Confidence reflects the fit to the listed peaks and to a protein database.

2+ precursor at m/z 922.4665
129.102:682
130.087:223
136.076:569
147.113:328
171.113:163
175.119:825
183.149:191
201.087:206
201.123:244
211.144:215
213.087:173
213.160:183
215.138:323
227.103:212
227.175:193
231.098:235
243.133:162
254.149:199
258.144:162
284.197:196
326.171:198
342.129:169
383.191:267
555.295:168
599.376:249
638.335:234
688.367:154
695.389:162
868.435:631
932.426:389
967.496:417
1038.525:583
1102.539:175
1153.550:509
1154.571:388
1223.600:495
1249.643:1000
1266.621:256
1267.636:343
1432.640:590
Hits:
  LGLTELDAVTEM(ox)HSGVR [very likely, 90%]
Modifications: oxidation on M12
Cleavages seen: 6 of 16
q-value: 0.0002
Precursor neutral mass: 1842.918 Da
Marked peaks: 175.119 [y1 +R]; 555.295 [y5]; 932.426 [y8 +TEM(ox)]; 1102.539 [y10 +AV]; 171.113 [b2 +LG]; 284.197 [b3 +L]; 638.335 [y6-CH4SO]; 967.496 [y9-CH4SO]

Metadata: This sample is of Schistosoma mansoni origin. Experimental condition: material: male posterior third (back end); time: adult, 45 days after mouse infection; sex: male. The digest was prepared with trypsin.